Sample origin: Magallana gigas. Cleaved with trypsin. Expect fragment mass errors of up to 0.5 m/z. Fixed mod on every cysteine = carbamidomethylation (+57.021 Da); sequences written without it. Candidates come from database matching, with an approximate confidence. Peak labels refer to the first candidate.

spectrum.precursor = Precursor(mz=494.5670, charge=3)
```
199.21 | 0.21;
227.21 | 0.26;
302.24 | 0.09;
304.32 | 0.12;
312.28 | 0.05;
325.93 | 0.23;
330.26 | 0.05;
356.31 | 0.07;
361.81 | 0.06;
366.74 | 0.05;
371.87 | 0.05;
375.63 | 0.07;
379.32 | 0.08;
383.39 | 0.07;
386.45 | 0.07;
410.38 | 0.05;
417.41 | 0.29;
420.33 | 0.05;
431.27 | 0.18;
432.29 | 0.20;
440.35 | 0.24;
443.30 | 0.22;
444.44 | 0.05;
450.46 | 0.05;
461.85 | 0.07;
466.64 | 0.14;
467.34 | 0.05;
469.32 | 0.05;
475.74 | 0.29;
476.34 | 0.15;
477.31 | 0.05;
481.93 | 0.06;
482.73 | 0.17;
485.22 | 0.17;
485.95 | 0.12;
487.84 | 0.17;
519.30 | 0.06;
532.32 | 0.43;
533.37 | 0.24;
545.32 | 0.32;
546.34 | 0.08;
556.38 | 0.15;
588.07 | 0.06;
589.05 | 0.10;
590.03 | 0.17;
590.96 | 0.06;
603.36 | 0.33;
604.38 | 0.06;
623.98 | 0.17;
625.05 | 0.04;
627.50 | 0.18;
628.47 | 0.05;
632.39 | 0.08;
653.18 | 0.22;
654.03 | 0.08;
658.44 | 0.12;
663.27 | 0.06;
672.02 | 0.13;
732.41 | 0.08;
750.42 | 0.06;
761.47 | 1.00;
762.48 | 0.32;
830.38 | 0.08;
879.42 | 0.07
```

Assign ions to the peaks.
{"y5++": 302.24, "y2": 304.32, "y7++": 410.38, "y3": 417.41, "b7-H2O++": 431.27, "b7++": 440.35, "b8++": 475.74, "y4": 532.32, "b10++": 590.03, "y5": 603.36, "y5 13C": 604.38, "y10++": 627.50, "b5": 663.27, "y6": 732.41, "b6": 750.42, "b7": 879.42}

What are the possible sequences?
1. DIRDYSEADLER (confidence 0.99)

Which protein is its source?
LDLR chaperone MESD (A0A8W8P4T7), residues 34 to 45; number of other genes with the same peptide: 2.

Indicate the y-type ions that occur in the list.
y2, y3, y4, y5, y6, y7 and y10.